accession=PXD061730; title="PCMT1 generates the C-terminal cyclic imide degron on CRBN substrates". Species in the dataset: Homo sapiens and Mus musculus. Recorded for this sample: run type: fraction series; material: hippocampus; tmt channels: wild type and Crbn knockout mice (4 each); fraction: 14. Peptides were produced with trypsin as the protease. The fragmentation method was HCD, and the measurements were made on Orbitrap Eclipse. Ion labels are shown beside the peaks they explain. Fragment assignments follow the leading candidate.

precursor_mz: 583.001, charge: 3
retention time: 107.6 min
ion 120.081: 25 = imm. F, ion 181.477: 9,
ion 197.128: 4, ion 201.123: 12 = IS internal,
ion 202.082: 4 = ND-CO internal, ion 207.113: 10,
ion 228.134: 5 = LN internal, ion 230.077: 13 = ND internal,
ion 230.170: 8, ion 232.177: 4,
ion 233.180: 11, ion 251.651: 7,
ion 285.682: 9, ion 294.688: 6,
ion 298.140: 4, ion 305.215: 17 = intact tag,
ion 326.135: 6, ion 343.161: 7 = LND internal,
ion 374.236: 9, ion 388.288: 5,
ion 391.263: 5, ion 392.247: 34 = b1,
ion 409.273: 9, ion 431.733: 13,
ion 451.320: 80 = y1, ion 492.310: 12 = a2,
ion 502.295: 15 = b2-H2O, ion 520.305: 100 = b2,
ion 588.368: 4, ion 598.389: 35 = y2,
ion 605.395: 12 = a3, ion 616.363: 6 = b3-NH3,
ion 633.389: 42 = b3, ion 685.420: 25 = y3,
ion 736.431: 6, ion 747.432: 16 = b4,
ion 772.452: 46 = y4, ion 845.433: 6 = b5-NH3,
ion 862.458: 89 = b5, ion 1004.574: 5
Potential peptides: {"[TMTpro]-SQLNDISSFK[TMTpro]": "99%"}
Elemental formula: C65[13C]14H129N15[15N]4O24
Cleavages seen: 9 of 9
Precursor neutral mass: 1745.981 Da
Stretches of unproven order: none